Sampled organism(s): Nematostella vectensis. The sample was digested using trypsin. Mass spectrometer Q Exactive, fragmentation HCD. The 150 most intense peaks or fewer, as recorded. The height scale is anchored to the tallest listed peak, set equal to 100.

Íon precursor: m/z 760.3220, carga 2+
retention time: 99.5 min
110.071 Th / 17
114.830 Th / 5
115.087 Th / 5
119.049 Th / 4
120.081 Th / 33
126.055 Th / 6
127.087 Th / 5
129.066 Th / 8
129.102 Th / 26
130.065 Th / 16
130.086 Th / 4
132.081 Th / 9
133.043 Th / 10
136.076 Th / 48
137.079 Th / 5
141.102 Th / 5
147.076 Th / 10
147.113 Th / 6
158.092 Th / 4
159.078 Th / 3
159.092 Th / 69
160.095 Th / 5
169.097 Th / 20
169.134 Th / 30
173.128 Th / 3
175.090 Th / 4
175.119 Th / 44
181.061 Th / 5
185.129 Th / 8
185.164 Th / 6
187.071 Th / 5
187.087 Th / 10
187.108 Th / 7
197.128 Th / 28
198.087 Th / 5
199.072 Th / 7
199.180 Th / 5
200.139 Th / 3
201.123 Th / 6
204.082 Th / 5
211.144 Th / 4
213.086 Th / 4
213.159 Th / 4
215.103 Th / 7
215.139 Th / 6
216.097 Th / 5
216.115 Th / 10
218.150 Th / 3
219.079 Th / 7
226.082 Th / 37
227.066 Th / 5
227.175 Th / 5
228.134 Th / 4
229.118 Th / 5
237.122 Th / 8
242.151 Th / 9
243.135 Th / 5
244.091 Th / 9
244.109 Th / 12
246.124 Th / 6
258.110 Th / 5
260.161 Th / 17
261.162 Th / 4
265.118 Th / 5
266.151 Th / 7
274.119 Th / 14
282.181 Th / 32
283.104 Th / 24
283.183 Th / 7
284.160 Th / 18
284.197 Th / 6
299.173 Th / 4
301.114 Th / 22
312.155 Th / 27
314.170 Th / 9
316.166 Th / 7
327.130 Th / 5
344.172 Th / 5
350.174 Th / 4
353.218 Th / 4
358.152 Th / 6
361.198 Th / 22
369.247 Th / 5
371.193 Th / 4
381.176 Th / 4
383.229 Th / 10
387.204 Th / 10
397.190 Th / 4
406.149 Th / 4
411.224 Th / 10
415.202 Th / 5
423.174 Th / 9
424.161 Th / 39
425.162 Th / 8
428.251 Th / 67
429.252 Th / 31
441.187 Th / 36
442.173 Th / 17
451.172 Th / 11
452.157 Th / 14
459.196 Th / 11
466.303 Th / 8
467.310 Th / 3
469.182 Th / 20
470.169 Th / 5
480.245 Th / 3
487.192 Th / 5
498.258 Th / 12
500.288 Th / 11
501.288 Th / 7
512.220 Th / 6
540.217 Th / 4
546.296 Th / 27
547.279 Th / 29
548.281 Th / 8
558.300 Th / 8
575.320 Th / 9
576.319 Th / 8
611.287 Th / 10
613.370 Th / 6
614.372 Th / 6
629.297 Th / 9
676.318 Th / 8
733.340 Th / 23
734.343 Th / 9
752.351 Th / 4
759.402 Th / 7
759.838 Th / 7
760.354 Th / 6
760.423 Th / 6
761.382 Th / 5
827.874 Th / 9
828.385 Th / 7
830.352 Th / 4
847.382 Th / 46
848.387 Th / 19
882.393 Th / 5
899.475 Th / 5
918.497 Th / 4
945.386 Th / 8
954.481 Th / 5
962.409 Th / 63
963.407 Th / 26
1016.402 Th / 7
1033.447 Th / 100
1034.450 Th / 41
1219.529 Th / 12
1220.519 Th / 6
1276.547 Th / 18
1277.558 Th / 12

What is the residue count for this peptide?
12 residues long.

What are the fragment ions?
175.119 y1 +R
361.198 y2 +W
547.279 y3 +W
676.318 y4 +E
733.340 y5 +G
847.382 y6 +N
962.409 y7 +D
1033.447 y8 +A
1219.529 y9 +W
1276.547 y10 +G
244.091 b2 +EN
301.114 b3 +G
487.192 b4 +W
158.092 y1-NH3
344.172 y2-NH3
830.352 y6-NH3
945.386 y7-NH3
226.082 b2-H2O
227.066 b2-NH3
283.104 b3-H2O
469.182 b4-H2O
470.169 b4-NH3
540.217 b5-H2O
216.097 a2
459.196 a4
358.152 int. NGW
159.092 immonium W
160.095 immonium W 13C
548.281 y3 13C
734.343 y5 13C
848.387 y6 13C
963.407 y7 13C
1034.450 y8 13C
1277.558 y10 13C

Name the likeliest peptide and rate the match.
ENGWADNGEWWR
Match confidence: 0.99

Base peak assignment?
The annotation at m/z 1033.447 is y8, which stands for the last 8 residues (ADNGEWWR), charge 1+.

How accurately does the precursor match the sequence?
theoretical_mz=760.3211; error=+1.2 ppm.